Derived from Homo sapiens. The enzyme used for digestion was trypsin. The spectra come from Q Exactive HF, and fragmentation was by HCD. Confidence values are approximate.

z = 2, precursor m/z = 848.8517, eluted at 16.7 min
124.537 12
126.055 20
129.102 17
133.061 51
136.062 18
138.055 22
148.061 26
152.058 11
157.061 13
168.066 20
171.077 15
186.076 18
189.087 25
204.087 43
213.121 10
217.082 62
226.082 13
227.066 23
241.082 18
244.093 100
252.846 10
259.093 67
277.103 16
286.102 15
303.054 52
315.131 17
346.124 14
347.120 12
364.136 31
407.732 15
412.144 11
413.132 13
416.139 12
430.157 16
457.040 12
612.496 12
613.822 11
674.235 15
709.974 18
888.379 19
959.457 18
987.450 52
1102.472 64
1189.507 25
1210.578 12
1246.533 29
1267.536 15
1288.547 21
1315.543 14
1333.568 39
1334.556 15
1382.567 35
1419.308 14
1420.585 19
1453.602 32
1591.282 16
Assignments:
  148.061 y1
  189.087 internal-SE-CO
  217.082 internal-SE
  226.082 b2-H2O
  227.066 b2-NH3
  244.093 b2
  259.093 y2-H2O
  277.103 y2
  315.131 b3
  346.124 y3-H2O
  347.120 internal-DSGS
  364.136 y3
  412.144 b4-H2O
  413.132 b4-NH3
  430.157 b4
  888.379 b9
  959.457 a10
  987.450 b10
  1102.472 b11
  1189.507 b12
  1246.533 b13
  1267.536 y13
  1315.543 b14-H2O
  1333.568 b14
  1382.567 y14
  1420.585 b15
  1453.602 y15
Call: DQADGSRASVDSGSSEE
Posterior probability: 99%
Theoretical neutral mass: 1695.6820 Da | Mass error: +4.0 ppm | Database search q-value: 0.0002 | Source protein: Polymeric immunoglobulin receptor (PIGR, P01833) | Protein positions: 616-632 | Taxon: Homo sapiens | Order not shown by the fragments: D1-Q2, G5-S9